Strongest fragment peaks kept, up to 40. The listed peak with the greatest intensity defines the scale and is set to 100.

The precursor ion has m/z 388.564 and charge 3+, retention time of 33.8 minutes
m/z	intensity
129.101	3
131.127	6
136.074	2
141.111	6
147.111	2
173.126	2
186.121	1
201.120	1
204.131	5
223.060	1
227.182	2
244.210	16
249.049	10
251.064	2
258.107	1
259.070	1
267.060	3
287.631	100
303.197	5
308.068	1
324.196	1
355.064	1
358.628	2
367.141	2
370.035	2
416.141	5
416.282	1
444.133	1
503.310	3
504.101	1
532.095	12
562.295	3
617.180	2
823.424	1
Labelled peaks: 147.11 y1, 204.13 y2, 303.20 y3, 416.28 y4, 503.31 y5, 562.30 b5, 129.10 y1-H2O, 186.12 y2-H2O, 136.07 immonium Y
Putative IDs: {"NKYVGVSLVGK": "90%"}
Molecular formula: C53H90N14O15
Calculated monoisotopic mass: 1162.6710 Da
Matched intensity: 12%
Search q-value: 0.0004

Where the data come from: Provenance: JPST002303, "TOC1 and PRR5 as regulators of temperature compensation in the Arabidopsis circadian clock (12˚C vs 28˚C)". Source species: Arabidopsis thaliana. Digestion of the proteins employed trypsin. Tandem mass spectra were obtained on Orbitrap Exploris 480 by means of HCD fragmentation.